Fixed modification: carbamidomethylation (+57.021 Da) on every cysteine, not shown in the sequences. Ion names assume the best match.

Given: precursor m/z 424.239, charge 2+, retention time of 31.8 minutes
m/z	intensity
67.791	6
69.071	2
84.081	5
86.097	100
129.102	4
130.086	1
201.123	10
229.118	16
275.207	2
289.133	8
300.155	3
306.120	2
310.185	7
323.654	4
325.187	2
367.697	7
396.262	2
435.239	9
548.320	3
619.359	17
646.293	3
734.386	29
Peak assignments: y2 +KK 275.207 | y3 +C 435.239 | y4 +I 548.320 | y5 +A 619.359 | y5²⁺ 310.185 | y6 +D 734.386 | y6²⁺ 367.697 | b2 +ID 229.118 | b3 +A 300.155 | y1-H2O 129.102 | y1-NH3 130.086 | a2 201.123 | internal-CK 289.133 | imm K-NH3 84.081 | imm L/I 86.097
Peptide matches:
1. IDAICKK (secure, 99%)
Modifications: only the fixed ones; Molecular formula: C36H66N10O11S; Theoretical neutral mass: 846.4633 Da; Share of listed intensity explained: 91%; Protein match: 2-dehydro-3-deoxy-phosphogluconate aldolase (eda, Q88P29); Residues: 29-35; Organism: Pseudomonas putida; Observed mass: 846.463 Da

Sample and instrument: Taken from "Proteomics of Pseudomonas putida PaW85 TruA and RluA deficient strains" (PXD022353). This one is from Pseudomonas putida KT2440. Digestion was done with trypsin. Data were collected on LTQ Orbitrap XL.